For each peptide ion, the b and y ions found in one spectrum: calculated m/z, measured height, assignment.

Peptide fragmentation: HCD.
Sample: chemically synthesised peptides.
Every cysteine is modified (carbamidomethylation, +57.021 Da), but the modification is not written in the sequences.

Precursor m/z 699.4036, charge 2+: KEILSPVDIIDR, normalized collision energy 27
175.119	21 = y1
258.145	17 = b2
290.146	2 = y2
371.229	38 = b3
403.230	4 = y3
414.235	3 = y7++
457.751	2 = y8++
484.313	34 = b4
516.314	25 = y4
570.835	1 = y10++
571.345	34 = b5
631.341	6 = y5
635.356	2 = y11++
668.398	1 = b6
730.409	3 = y6
767.466	2 = b7
827.462	100 = y7
882.493	11 = b8
914.494	90 = y8
995.577	2 = b9
1027.578	53 = y9
1108.661	1 = b10
1140.662	47 = y10
1223.688	7 = b11
1269.705	30 = y11

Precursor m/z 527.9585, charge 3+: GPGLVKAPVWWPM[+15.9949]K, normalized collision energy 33
147.113	5 = y1
155.081	16 = b2
196.104	1 = y3++
212.103	15 = b3
289.144	1 = y4++
294.148	8 = y2
325.187	6 = b4
360.724	14 = b8++
382.183	2 = y5++
391.201	100 = y3
410.258	1 = b9++
424.255	7 = b5
480.244	6 = y7++
503.298	2 = b10++
515.763	1 = y8++
552.350	3 = b6
577.280	25 = y4
579.810	5 = y9++
623.388	18 = b7
629.344	4 = y10++
685.886	1 = y11++
714.397	11 = y12++
720.440	3 = b8
763.360	19 = y5
819.509	18 = b9
862.428	3 = y6
959.481	14 = y7
1005.588	9 = b10
1030.518	7 = y8
1158.613	2 = y9

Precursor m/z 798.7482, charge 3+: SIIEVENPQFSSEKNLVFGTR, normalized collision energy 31
175.119	9 = y1
201.123	74 = b2
314.207	21 = b3
333.188	13 = y3
443.250	19 = b4
480.257	24 = y4
542.318	2 = b5
575.814	1 = y10++
579.325	14 = y5
619.330	4 = y11++
671.361	2 = b6
692.409	7 = y6
692.865	7 = y12++
756.894	5 = y13++
805.420	100 = y14++
862.442	39 = y15++
926.963	44 = y16++
934.547	10 = y8
976.497	48 = y17++
1010.515	1 = b9
1041.019	35 = y18++
1063.589	4 = y9
1097.561	24 = y19++
1150.621	10 = y10
1237.654	24 = y11
1384.722	15 = y12
1512.781	2 = y13
1609.833	7 = y14

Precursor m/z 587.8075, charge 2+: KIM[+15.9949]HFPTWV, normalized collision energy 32
118.086	14 = y1
242.186	3 = b2
304.166	70 = y2
337.178	16 = b5++
385.705	18 = b6++
389.222	6 = b3
405.213	5 = y3
436.228	47 = b7++
502.266	31 = y4
526.281	34 = b4
529.268	19 = b8++
649.334	13 = y5
673.349	100 = b5
770.402	7 = b6
786.393	6 = y6
871.449	57 = b7
1057.529	7 = b8

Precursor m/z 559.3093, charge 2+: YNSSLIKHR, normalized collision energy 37
175.119	54 = y1
277.182	3 = y4++
278.114	44 = b2
312.178	42 = y2
333.724	4 = y5++
365.146	9 = b3
377.240	10 = y6++
420.756	22 = y7++
440.273	62 = y3
452.178	2 = b4
477.778	16 = y8++
553.357	63 = y4
565.262	2 = b5
666.441	42 = y5
753.473	50 = y6
806.441	1 = b7
840.505	100 = y7
954.548	35 = y8

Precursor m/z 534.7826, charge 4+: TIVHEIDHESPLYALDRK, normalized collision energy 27
147.113	12 = y1
152.111	17 = y2++
215.139	48 = b2
266.166	11 = y4++
301.685	20 = y5++
303.214	13 = y2
314.207	5 = b3
383.216	16 = y6++
387.856	6 = b10+++
418.241	29 = y3
420.207	2 = b11+++
443.570	6 = y11+++
451.266	5 = b4
481.912	2 = y12+++
488.285	23 = y8++
531.325	58 = y4
531.801	14 = y9++
537.764	10 = b9++
562.621	6 = y14+++
580.309	6 = b5
581.280	54 = b10++
596.322	10 = y10++
602.362	57 = y5
608.308	49 = y15+++
629.807	24 = b11++
641.330	100 = y16+++
664.852	8 = y11++
679.025	3 = y17+++
686.349	51 = b12++
722.365	5 = y12++
765.425	30 = y6
767.880	9 = b13++
778.907	3 = y13++
803.399	7 = b14++
808.420	4 = b7
843.428	16 = y14++
975.562	7 = y8
1062.594	4 = y9

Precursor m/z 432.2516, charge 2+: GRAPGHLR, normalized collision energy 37
175.119	100 = y1
214.130	29 = b2
285.167	8 = b3
288.654	37 = b6++
290.172	45 = y5++
325.690	9 = y6++
439.241	20 = b5
482.283	29 = y4
576.300	49 = b6
579.336	99 = y5
650.373	50 = y6
689.384	8 = b7
806.474	6 = y7

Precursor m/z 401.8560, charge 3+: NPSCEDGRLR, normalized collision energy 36
175.119	22 = y1
212.103	3 = b2
251.166	100 = y4++
288.203	12 = y2
308.680	27 = y5++
373.201	28 = y6++
453.217	31 = y7++
496.733	37 = y8++
501.326	3 = y4
545.259	5 = y9++

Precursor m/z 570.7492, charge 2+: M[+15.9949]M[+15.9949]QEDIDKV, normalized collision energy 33
118.086	8 = y1
246.181	91 = y2
295.078	80 = b2
361.208	52 = y3
423.137	31 = b3
474.292	23 = y4
552.179	26 = b4
589.319	43 = y5
667.206	100 = b5
718.362	49 = y6
780.290	12 = b6
846.420	43 = y7
895.317	28 = b7
993.456	20 = y8

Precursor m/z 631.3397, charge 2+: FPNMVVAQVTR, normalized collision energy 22
175.119	5 = y1
245.128	18 = b2
276.167	7 = y2
359.171	12 = b3
375.235	6 = y3
490.212	24 = b4
503.294	12 = y4
509.279	7 = y9++
557.805	100 = y10++
574.331	38 = y5
589.280	33 = b5
673.399	78 = y6
688.349	16 = b6
759.386	5 = b7
772.468	50 = y7
887.444	2 = b8
903.508	17 = y8
986.513	3 = b9
1017.551	33 = y9
1087.560	2 = b10
1114.604	2 = y10

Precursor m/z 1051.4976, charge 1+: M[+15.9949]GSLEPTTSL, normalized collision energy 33
132.102	2 = y1
205.064	47 = b2
219.134	12 = y2
292.096	35 = b3
320.182	18 = y3
405.180	11 = b4
421.229	8 = y4
518.282	100 = y5
534.223	20 = b5
647.325	4 = y6
732.323	2 = b7
833.371	2 = b8

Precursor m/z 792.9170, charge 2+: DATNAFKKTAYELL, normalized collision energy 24
132.102	6 = y1
187.071	11 = b2
245.186	19 = y2
288.119	14 = b3
374.229	6 = y3
402.162	8 = b4
473.199	32 = b5
537.292	5 = y4
606.306	5 = b11++
608.329	1 = y5
620.267	11 = b6
649.361	13 = y11++
670.828	47 = b12++
699.885	16 = y12++
709.377	4 = y6
727.370	100 = b13++
735.404	22 = y13++
748.362	3 = b7
837.472	9 = y7
876.457	6 = b8
965.567	9 = y8
977.505	4 = b9
1048.542	8 = b10
1112.635	11 = y9
1183.672	6 = y10
1211.605	9 = b11
1297.715	3 = y11
1340.648	5 = b12